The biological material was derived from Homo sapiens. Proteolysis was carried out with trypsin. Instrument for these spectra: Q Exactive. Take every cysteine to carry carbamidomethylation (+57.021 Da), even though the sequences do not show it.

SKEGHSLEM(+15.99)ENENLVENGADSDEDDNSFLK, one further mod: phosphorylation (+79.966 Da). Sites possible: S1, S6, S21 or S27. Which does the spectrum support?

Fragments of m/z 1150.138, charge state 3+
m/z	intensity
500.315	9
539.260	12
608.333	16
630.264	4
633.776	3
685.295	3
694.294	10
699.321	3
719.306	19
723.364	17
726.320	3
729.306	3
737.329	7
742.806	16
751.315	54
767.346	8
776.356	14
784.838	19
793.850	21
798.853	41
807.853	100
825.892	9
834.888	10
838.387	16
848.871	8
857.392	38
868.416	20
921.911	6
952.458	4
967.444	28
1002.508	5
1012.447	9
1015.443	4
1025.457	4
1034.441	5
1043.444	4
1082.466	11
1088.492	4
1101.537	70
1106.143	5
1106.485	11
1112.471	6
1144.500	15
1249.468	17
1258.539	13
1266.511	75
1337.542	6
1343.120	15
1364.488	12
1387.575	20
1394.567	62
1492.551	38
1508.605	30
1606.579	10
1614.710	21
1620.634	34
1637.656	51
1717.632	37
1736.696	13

The modification is placed on S21, which gives SKEGHSLEM(+15.99)ENENLVENGADS(+79.97)DEDDNSFLK. Modification at S21 explains y5 at 608.333, y6 at 723.364 and y8 at 967.444; modification at S27 does not. On the basis of b13++ at 751.315, b14++ at 807.853 and y13 at 1492.551, the site that fits is S21, not S6. The evidence from b13++ at 751.315, b14++ at 807.853 and y13 at 1492.551 fits S21 and not S1.

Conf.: 0.99
Peaks accounted for:
ion	m/z
y5	608.333
y6	723.364
y7	838.387
y8	967.444
y9	1082.466
y10	1249.468
y11	1364.488
y13	1492.551
y14	1606.579
b5	539.260
b8	868.416
b9	1015.443
b10	1144.500
b11	1258.539
b12	1387.575
b12++	694.294
b13++	751.315
b14	1614.710
b14++	807.853
b15++	857.392
b16++	921.911
y11-H3PO4	1266.511
y12-H3PO4	1337.542
y13-H3PO4	1394.567
y14-H3PO4	1508.605
y15-H3PO4	1637.656
y15-H2O	1717.632
y16-H3PO4	1736.696
b12-H2O++	685.295
b13-NH3++	742.806
b14-H2O++	798.853
b15-NH3++	848.871
b19-NH3++	1034.441